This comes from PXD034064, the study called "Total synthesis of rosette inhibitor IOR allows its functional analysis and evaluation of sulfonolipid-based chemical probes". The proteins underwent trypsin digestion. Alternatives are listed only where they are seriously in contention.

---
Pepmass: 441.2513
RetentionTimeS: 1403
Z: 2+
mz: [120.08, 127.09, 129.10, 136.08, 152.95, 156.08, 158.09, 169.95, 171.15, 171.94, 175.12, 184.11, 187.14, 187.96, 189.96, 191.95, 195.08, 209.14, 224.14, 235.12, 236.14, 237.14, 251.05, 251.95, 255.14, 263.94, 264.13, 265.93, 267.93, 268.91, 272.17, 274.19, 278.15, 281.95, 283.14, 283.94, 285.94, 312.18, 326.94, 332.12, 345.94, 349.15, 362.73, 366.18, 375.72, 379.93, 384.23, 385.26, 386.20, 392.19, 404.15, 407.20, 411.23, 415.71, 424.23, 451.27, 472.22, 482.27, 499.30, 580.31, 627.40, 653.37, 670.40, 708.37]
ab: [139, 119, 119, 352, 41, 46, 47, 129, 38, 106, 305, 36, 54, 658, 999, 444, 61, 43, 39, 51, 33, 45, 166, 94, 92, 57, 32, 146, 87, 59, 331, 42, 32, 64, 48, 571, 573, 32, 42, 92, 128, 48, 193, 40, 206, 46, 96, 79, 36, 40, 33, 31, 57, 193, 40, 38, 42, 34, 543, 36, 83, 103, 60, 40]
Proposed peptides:
  NPK[+43.0058]NIPR, fairly high, 90%
Chemical formula: C37H64N14O11
Monoisotopic mass: 880.4879 Da
Error: +0.2 ppm
Order not fixed by the main ion series: none
Ions assigned: y4 at 499.30, y2 at 272.17, y1 at 175.12, y6-NH3^2 at 375.72, y5-NH3 at 653.37, y6^2 at 384.23, y2-NH3 at 255.14, y3 at 385.26, b2-NH3 at 195.08, y5 at 670.40, y1-NH3 at 158.09, b3-NH3 at 366.18, a2 at 184.11, y4-NH3 at 482.27